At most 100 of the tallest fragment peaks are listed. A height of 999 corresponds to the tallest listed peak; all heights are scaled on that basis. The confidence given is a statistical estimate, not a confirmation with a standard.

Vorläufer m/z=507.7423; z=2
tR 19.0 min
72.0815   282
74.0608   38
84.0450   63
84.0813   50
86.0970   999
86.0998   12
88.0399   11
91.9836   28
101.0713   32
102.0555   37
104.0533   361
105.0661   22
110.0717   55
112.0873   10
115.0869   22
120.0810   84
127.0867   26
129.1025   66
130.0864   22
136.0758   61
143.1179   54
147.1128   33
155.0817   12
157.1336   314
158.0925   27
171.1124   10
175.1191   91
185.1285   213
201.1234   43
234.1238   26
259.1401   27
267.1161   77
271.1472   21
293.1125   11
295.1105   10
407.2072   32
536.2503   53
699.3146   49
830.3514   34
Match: LAMYEMTR (very strong)
Monoisotopic mass: 1013.4674 Da | Bond coverage: 5 of 7 | Species: Vibrio anguillarum | Observed mass: 1013.470 Da
Fragment annotation: immonium T (74.0608), immonium E-H2O (84.0450), immonium L/I (86.0970), immonium E (102.0555), immonium M (104.0533), immonium R-NH3 (112.0873), immonium Y (136.0758), a2 (157.1336), y1-NH3 (158.0925), y1 (175.1191), b2 (185.1285), y2-NH3 (259.1401), int(MY-CO) (267.1161), int(YE) (293.1125), int(MY) (295.1105), y3 (407.2072), y4 (536.2503), y5 (699.3146), y6 (830.3514)

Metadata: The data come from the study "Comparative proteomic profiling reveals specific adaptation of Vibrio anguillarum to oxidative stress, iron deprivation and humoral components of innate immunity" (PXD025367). The sample is from Vibrio anguillarum. The study examines how the fish pathogen Vibrio anguillarum adapts its proteome to conditions mimicking vibriosis: growth phase, oxidative stress, iron limitation and exposure to salmon serum (complement). Cell pellets and secretomes were profiled by label-free proteomics. Digestion protease: trypsin. The fragmentation method was HCD, and the measurements were made on Q Exactive.